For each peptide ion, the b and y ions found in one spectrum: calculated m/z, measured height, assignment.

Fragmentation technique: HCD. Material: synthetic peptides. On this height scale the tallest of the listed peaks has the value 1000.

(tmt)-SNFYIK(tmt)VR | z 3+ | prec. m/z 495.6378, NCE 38
    175.119 | 900 "y1"
    274.187 | 70 "y2"
    316.226 | 50 "y3++"
    317.202 | 100 "b1"
    372.768 | 70 "y4++"
    431.245 | 480 "b2"
    454.300 | 60 "y5++"
    527.834 | 110 "y6++"
    578.314 | 680 "b3"
    584.856 | 200 "y7++"
    606.363 | 1000 "b6++"
    631.445 | 90 "y3"
    655.897 | 480 "b7++"
    741.377 | 370 "b4"
    744.529 | 70 "y4"
    854.461 | 90 "b5"
    907.593 | 50 "y5"
    1168.704 | 20 "y7"

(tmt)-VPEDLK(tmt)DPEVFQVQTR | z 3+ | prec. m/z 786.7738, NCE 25
    329.239 | 185 "b1"
    570.855 | 37 "b6++"
    628.369 | 1000 "b7++"
    670.361 | 148 "b4"
    778.421 | 37 "y6"
    844.980 | 259 "y12++"
    928.514 | 37 "b12++"
    1015.541 | 407 "y15++"
    1103.584 | 519 "y9"

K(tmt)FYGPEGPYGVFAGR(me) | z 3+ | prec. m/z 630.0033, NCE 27
    189.135 | 60 "y1"
    246.156 | 100 "y2"
    317.193 | 150 "y3"
    334.702 | 30 "b3++"
    363.213 | 100 "b4++"
    411.739 | 90 "b5++"
    440.737 | 790 "y8++"
    464.262 | 600 "y4"
    469.248 | 360 "y9++"
    476.260 | 90 "b6++"
    504.771 | 410 "b7++"
    505.334 | 580 "b2"
    553.298 | 110 "b8++"
    563.330 | 230 "y5"
    582.296 | 970 "y11++"
    610.807 | 520 "y12++"
    620.352 | 870 "y6"
    634.829 | 110 "b9++"
    663.340 | 130 "b10++"
    668.397 | 700 "b3"
    692.338 | 90 "y13++"
    712.874 | 50 "b11++"
    725.418 | 1000 "b4"
    783.415 | 220 "y7"
    880.468 | 960 "y8"
    937.489 | 540 "y9"
    951.514 | 350 "b6"
    1008.535 | 410 "b7"
    1066.532 | 140 "y10"
    1163.584 | 80 "y11"
    1220.606 | 40 "y12"

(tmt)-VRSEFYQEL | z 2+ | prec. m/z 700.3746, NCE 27
    132.102 | 40 "y1"
    261.145 | 40 "y2"
    329.239 | 10 "b1"
    351.211 | 40 "b4++"
    389.203 | 40 "y3"
    424.745 | 30 "b5++"
    485.340 | 20 "b2"
    506.277 | 60 "b6++"
    552.266 | 20 "y4"
    570.306 | 430 "b7++"
    634.827 | 1000 "b8++"
    848.483 | 30 "b5"
    1011.546 | 70 "b6"
    1071.510 | 10 "y8"
    1139.605 | 70 "b7"
    1268.647 | 10 "b8"

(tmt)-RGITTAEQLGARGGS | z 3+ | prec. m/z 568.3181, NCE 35
    106.050 | 40 "y1"
    163.071 | 30 "y2"
    193.639 | 40 "b1++"
    222.150 | 40 "b2++"
    278.692 | 20 "b3++"
    309.172 | 30 "y7++"
    329.216 | 70 "b4++"
    373.201 | 10 "y8++"
    376.194 | 50 "y4"
    379.740 | 170 "b5++"
    386.271 | 20 "b1"
    415.258 | 220 "b6++"
    447.231 | 90 "y5"
    479.780 | 630 "b7++"
    504.252 | 1000 "y6"
    543.809 | 780 "b8++"
    556.377 | 10 "b3"
    600.351 | 160 "b9++"
    617.337 | 550 "y7"
    628.862 | 120 "b10++"
    657.424 | 20 "b4"
    664.380 | 60 "b11++"
    742.431 | 40 "b12++"
    745.395 | 240 "y8"
    758.472 | 40 "b5"
    829.509 | 50 "b6"
    874.438 | 110 "y9"
    945.475 | 60 "y10"
    958.552 | 100 "b7"
    1046.522 | 30 "y11"
    1086.610 | 40 "b8"

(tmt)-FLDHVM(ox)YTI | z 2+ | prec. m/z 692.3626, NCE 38
    233.150 | 60 "y2"
    371.708 | 1000 "b4++"
    377.239 | 50 "b1"
    421.242 | 350 "b5++"
    490.323 | 40 "b2"
    494.760 | 470 "b6++"
    576.292 | 30 "b7++"
    605.350 | 560 "b3"
    742.409 | 330 "b4"
    841.477 | 70 "b5"

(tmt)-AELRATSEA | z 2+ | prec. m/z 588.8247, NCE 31
    219.098 | 70 "y2"
    301.207 | 170 "b1"
    306.130 | 70 "y3"
    350.221 | 290 "b4++"
    385.740 | 90 "b5++"
    407.177 | 30 "y4"
    430.250 | 470 "b2"
    436.264 | 80 "b6++"
    479.780 | 90 "b7++"
    543.334 | 90 "b3"
    544.301 | 1000 "b8++"
    634.315 | 30 "y6"
    747.400 | 380 "y7"
    876.442 | 100 "y8"